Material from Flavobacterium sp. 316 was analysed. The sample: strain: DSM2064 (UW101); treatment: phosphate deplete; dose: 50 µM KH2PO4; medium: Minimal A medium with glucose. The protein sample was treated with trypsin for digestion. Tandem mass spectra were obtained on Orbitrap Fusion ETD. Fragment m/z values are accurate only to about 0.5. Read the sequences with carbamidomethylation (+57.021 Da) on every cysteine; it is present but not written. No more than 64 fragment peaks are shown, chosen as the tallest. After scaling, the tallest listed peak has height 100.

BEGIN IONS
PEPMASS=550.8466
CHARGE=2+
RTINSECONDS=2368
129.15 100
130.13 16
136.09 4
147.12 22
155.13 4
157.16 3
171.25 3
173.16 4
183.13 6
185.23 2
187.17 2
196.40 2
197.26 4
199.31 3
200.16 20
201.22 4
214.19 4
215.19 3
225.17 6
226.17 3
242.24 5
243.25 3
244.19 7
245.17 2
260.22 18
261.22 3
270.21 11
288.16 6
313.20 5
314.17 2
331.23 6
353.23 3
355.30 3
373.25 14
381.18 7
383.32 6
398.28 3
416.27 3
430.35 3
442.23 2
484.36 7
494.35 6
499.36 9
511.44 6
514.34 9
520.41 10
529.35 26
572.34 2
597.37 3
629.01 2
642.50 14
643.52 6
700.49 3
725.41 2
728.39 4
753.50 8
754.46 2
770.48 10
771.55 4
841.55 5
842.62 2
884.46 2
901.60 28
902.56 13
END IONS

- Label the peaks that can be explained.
  y1-H2O+ = 129.15, y1+ = 147.12, b2-NH3+ = 183.13, b2+ = 200.16, y2-H2O+ = 242.24, y2+ = 260.22, b3-H2O+ = 313.20, b3+ = 331.23, y3-H2O+ = 355.30, y3+ = 373.25, b4-NH3+ = 442.23, y5+ = 529.35, b5+ = 572.34, y6+ = 642.50, y6+ M+1 = 643.52, b7+ = 728.39, y7-NH3+ = 753.50, y7-NH3+ M+1 = 754.46, y7+ = 770.48, y7+ M+1 = 771.55, b8+ = 841.55, b8+ M+1 = 842.62, y8+ = 901.60, y8+ M+1 = 902.56

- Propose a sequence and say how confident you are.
  AKMQLGVLLK [99%]

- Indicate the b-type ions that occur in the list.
  b2, b3, b5, b7 and b8.

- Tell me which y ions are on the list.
  y1, y2, y3, y5, y6, y7 and y8.

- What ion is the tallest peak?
  Ion y1-H2O+ is the peak at m/z 129.15: the last residue (K), charge 1+ after loss of water.

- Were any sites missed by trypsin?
  1 left uncut: after K2.